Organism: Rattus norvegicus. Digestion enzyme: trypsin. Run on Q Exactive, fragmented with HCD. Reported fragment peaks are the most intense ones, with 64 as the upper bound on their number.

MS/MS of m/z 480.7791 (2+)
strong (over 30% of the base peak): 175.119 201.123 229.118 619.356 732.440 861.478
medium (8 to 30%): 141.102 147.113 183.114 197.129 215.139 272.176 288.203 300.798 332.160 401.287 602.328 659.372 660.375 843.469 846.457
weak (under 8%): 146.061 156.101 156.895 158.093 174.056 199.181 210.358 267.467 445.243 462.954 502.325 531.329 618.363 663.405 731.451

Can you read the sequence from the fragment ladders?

The precursor, m/z 480.7791 with charge state 2+, has neutral mass 959.544 Da.

We read the y series from the C-terminus, starting from water plus a proton (19.018):
y1 175.119: +156.101 = R
y2 288.203: +113.084 = L/I
y3 401.287: +113.084 = L/I
y ion 619.356: +218.069 = a gap that may be A + M(+15.99), or M + S (this step gives no order)
y ion 732.440: +113.084 = L/I
y ion 861.478: +129.038 = E
MH+ exceeds the last y ion by 99.07, corresponding to V

These steps get as far as VEL<gap 218.069>LLR, leaving the gaps open. L stands for leucine or isoleucine, which have the same mass.

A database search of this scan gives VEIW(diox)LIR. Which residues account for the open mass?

W(diox) accounts for the 218.069 gap (calc. 218.069).
The whole peptide comes to 959.544 Da, against 959.544 measured.

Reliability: good
Interpreted peaks: 175.119 y1; 288.203 y2; 401.287 y3; 619.356 y4; 732.440 y5; 861.478 y6; 229.118 b2; 158.093 y1-NH3; 602.328 y4-NH3; 843.469 y6-H2O; 201.123 a2; 332.160 int. IW(diox); 445.243 int. IW(diox)L